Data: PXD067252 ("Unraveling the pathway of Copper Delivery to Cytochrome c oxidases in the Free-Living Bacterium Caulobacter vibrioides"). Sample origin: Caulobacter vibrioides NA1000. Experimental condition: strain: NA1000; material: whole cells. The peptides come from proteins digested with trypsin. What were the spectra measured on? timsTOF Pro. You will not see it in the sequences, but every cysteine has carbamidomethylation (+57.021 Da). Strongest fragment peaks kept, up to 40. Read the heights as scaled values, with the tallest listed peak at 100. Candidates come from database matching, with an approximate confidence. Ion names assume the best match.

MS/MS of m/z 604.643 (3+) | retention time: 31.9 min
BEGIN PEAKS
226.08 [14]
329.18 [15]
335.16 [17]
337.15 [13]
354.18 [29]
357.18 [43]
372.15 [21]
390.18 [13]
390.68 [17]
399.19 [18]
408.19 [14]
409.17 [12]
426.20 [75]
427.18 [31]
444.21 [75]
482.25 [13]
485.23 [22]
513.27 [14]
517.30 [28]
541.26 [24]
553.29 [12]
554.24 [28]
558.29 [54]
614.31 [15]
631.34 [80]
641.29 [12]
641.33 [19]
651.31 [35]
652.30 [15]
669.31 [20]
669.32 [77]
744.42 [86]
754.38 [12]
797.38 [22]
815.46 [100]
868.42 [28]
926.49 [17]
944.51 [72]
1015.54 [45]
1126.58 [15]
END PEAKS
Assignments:
y4 517.30
y5 631.34
y6 744.42
y7 815.46
y8 944.51
y9 1015.54
b3 357.18
b4 444.21
b5 541.26
b6 669.32
b7 797.38
b8 868.42
y5-NH3 614.31
y8-H2O 926.49
y10-NH3 1126.58
b2-H2O 226.08
b4-H2O 426.20
b4-NH3 427.18
b6-H2O 651.31
b6-NH3 652.30
a3 329.18
a5 513.27
a6 641.33
internal PQQ 354.18
internal NEQ 372.15
internal LNEQ 485.23
First choice: QDISPQQAEALNEQLK, 0.99
Elemental formula: C76H126N22O29
Monoisotopic mass: 1810.9061 Da
Matched intensity: 80%
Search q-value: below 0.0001
Taxon: Caulobacter vibrioides